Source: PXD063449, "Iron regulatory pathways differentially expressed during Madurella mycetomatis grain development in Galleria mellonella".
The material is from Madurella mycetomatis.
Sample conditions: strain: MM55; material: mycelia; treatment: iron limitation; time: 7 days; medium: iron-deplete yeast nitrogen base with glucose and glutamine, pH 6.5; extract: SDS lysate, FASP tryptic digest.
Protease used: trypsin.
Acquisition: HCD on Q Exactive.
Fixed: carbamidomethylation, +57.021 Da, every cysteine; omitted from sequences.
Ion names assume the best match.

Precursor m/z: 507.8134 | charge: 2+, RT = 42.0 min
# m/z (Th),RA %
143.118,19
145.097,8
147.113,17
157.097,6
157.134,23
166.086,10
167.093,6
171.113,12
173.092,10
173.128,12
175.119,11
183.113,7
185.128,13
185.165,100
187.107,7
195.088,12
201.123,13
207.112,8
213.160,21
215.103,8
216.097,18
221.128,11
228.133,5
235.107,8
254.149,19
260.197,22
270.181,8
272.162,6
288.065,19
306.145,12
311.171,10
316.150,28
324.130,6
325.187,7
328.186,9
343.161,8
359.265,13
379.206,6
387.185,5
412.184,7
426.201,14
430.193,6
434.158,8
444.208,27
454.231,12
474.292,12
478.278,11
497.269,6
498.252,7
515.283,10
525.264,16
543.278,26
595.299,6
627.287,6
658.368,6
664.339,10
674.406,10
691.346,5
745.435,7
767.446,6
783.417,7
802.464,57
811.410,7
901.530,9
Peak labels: 147.113: y1, 260.197: y2, 359.265: y3, 474.292: y4, 674.406: y6, 802.464: y8, 901.530: y9, 213.160: b2, 270.181: b3, 185.165: a2, 216.097: int. GAS, 228.133: int. VGA, 254.149: int. ASL-H2O, 272.162: int. ASL, 316.150: int. SLD, 328.186: int. LDV, 387.185: int. ASLD
Best hit: IVGASLDVIK
How sure: firm
Elemental formula: C46H83N11O14 | Calculated mass: 1013.6121 Da | Error: +0.1 ppm | Cleavages seen: 8 of 9 | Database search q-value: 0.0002 | Species: Madurella mycetomatis | Measured neutral mass: 1013.612 Da | Specificity: one end was not made by the enzyme